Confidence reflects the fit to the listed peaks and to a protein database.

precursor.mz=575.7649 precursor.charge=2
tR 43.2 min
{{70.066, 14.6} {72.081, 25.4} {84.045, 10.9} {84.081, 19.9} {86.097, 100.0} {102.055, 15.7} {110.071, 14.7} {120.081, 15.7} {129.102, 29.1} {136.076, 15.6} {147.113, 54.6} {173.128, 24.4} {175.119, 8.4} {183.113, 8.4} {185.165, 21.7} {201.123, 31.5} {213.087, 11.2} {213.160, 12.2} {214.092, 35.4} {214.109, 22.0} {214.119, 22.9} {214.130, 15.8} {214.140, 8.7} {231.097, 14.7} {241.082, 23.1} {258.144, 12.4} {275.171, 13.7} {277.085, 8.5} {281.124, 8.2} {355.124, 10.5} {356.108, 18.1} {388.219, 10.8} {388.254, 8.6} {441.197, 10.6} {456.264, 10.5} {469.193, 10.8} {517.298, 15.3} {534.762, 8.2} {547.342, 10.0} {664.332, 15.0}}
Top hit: EEDLM(ox)ELQK (probable)
Molecular formula: C47H79N11O20S; Calculated monoisotopic mass: 1149.5224 Da; Bond coverage: 5 of 8; Observed mass: 1149.515 Da; Order not shown by the fragments: E1-L4
Ions assigned:
y1	147.113
y2	275.171
y3	388.254
y4	517.298
y5	664.332
y1-H2O	129.102
y2-NH3	258.144
b2-H2O	241.082
b3-H2O	356.108
b4-H2O	469.193
a1	102.055
a2	231.097
M(ox)E internal	277.085
imm(E-H2O)	84.045
imm(K-NH3)	84.081
imm(L/I)	86.097

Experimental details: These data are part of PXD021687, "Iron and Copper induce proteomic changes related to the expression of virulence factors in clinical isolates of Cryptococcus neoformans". Organism(s): Cryptococcus neoformans VNI. The sample: strain: clinical isolate 2807 (VNI); material: cytoplasmic protein extract of yeast cells; medium: minimal medium. Digestion protease: trypsin. Analysis was carried out on Q Exactive HF.